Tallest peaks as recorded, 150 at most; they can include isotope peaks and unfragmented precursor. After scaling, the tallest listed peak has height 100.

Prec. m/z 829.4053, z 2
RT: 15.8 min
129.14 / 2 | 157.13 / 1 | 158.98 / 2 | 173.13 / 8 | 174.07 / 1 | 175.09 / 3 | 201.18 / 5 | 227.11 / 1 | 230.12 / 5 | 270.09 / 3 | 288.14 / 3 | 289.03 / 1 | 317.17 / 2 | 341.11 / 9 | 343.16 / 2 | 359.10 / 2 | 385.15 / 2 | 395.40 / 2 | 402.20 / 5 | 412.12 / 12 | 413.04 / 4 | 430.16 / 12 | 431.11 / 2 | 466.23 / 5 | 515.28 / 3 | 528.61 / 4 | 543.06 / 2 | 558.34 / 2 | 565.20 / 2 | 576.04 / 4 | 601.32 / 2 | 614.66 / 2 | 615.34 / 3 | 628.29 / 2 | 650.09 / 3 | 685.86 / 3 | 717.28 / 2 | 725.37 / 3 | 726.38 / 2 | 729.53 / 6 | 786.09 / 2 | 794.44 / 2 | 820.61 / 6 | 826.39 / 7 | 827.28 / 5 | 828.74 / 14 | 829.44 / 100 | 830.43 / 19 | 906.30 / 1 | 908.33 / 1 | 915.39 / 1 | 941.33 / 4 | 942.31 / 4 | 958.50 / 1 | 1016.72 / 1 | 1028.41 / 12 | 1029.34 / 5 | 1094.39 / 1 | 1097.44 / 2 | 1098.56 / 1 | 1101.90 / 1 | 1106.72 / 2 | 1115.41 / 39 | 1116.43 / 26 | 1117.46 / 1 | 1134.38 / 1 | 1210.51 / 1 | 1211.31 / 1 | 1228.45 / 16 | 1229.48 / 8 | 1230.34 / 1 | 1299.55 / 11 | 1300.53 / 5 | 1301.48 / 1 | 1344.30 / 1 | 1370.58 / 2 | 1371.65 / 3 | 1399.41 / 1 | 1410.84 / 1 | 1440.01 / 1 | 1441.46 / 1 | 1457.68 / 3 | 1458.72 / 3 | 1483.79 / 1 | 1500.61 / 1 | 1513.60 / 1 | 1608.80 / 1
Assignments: y10 at 1115.41, y10 M+1 at 1116.43, y11 at 1228.45, b5 at 430.16, y9 at 1028.41, b5-18 at 412.12, y12 at 1299.55, b4-18 at 341.11, y11 M+1 at 1229.48, a2 at 173.13, y7 at 826.39, p-18(2+) at 820.61, y14(2+) at 729.53, b2 at 201.18, y9 M+1 at 1029.34, y12 M+1 at 1300.53, y3 at 466.23, a5 at 402.20, y8 at 941.33, b5-18 M+1 at 413.04, b3 at 288.14, y6 at 725.37, y12(2+) at 650.09, b3-18 at 270.09, y14 M+1 at 1458.72, y14 at 1457.68, y1 at 175.09, a6 at 515.28, y13(2+) at 685.86, y10(2+) at 558.34, b4 at 359.10, y13 at 1370.58, y10-18 at 1097.44, b8 at 717.28, b5 M+1 at 431.11, y11(2+) at 614.66, y6 M+1 at 726.38, b10-18 at 915.39, y11-18 at 1210.51, y10-18 M+1 at 1098.56, y1-18 at 157.13, b15 at 1483.79
Putative IDs:
1. SLSAAISSDTSGDYKR: 0.99
Mods: none
Molecular formula: C68H112N20O28
Mass error: +0.3 ppm
Intensity explained: 55%
Backbone bonds with an ion: 11 of 15
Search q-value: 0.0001
From protein: Annexin (anxa7.L, Q6DCF9)
Position in protein: 497-512
Observed mass: 1656.796 Da

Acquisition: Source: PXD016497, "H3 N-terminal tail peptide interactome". organism=Xenopus laevis. The digesting enzyme was trypsin. Mass spectrometer Orbitrap Fusion, fragmentation HCD. Fragments were measured at unit resolution, so match them within 0.5 m/z.